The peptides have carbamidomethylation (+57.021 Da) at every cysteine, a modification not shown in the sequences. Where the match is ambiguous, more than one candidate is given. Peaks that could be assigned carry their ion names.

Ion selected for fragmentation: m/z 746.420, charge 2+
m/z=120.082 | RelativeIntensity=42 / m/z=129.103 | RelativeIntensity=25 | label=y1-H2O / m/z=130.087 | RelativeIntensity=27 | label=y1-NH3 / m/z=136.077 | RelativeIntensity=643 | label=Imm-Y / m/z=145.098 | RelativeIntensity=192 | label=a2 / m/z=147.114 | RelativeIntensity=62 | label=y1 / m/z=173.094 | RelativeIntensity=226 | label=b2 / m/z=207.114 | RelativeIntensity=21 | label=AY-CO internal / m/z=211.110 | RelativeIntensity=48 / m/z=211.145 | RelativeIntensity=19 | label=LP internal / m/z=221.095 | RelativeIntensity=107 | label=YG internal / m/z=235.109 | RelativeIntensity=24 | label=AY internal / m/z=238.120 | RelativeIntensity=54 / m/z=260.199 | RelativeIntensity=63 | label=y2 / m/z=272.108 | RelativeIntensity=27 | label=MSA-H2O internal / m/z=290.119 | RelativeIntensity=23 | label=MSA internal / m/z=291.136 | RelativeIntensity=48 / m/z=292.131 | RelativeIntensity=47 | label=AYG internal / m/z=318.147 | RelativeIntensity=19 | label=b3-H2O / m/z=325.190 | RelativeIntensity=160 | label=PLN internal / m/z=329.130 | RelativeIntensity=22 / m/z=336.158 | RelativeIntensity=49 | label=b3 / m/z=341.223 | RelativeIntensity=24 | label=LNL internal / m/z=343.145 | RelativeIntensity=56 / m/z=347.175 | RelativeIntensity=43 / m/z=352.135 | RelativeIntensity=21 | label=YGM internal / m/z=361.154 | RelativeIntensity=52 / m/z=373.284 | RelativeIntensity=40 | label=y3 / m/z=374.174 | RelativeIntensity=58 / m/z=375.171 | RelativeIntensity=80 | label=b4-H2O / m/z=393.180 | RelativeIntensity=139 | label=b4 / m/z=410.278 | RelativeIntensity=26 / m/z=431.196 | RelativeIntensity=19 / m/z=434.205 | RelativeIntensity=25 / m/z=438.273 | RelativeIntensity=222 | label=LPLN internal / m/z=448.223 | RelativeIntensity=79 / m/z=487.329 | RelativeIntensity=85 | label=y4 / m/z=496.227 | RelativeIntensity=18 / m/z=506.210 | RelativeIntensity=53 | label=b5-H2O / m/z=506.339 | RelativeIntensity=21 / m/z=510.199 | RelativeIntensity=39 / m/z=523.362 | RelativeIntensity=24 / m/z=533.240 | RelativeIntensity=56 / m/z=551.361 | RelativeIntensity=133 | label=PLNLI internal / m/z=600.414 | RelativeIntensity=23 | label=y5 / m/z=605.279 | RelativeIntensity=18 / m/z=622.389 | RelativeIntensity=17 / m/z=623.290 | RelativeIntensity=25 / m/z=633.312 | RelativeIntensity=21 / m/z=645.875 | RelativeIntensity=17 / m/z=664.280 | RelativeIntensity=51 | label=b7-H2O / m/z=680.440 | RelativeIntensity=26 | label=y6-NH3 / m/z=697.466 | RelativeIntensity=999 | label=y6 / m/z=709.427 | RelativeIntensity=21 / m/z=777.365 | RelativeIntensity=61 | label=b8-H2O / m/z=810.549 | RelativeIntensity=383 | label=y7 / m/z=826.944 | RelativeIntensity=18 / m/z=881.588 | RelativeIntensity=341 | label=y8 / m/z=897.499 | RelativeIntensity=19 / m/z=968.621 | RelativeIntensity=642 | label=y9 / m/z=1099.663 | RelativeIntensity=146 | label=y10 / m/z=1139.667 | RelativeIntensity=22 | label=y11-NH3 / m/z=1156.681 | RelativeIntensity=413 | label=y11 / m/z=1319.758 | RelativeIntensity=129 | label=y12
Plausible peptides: {"TAYGMSALPLNLIK": "99%"}
PTMs: none
Share of listed intensity explained: 87%
Source protein: Lysosomal cobalamin transport escort protein LMBD1 (LMBRD1, Q9NUN5)
Organism: Homo sapiens
Residues the ladder does not order: T1-A2

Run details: The sample is from Homo sapiens. Ion dissociation was performed by HCD.